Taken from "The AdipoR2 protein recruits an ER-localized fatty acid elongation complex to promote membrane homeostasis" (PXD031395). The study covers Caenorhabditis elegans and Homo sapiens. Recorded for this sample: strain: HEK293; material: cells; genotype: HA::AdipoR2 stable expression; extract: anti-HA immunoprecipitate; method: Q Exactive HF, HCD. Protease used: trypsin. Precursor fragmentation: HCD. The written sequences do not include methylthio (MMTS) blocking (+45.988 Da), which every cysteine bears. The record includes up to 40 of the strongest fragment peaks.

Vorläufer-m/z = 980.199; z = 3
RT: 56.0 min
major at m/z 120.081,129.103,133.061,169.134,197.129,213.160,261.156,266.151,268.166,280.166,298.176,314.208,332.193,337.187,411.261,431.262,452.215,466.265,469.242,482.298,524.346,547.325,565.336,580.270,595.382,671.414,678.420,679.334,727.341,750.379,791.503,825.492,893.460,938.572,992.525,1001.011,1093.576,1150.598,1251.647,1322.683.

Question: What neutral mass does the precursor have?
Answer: 2937.575 Da = 3 × (m/z − 1.00728).

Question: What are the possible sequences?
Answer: PVAPTVLIFPPAADQVATGTVTIVCVANK, 0.99

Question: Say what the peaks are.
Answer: 580.270 is internal PPAADQ, 938.572 is b(9)+, 791.503 is b(8)+, 679.334 is y(6)+, 678.420 is b(7)+, 452.215 is internal PPAAD, 1322.683 is y(13)+, 565.336 is b(6)+, 1150.598 is y(11)+, 411.261 is internal PTVL, 524.346 is internal PTVLI, 893.460 is y(8)+, 1251.647 is y(12)+, 332.193 is y(3)+, 268.166 is b(3)+, 337.187 is internal PPAA, 671.414 is internal PTVLIF, 261.156 is y(2)+, 266.151 is internal PPA, 992.525 is y(9)+, 197.129 is b(2)+, 547.325 is b(6)-H2O+, 120.081 is imm. F, 298.176 is internal PTV, 280.166 is internal PTV-H2O, 129.103 is y(1)-H2O+, 169.134 is a(2)+, 213.160 is internal VL, 314.208 is internal TVL, 431.262 is y(4)+, 1093.576 is y(10)+, 1001.011 is y(20)++, 466.265 is b(5)+

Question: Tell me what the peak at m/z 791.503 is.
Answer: Identity of m/z 791.503: b(8)+ - the first 8 residues (PVAPTVLI), charge 1+.

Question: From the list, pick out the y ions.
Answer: y2, y3, y4, y6, y8, y9, y10, y11, y12, y13 and y20.

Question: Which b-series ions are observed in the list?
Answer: b2, b3, b5, b6, b7, b8 and b9.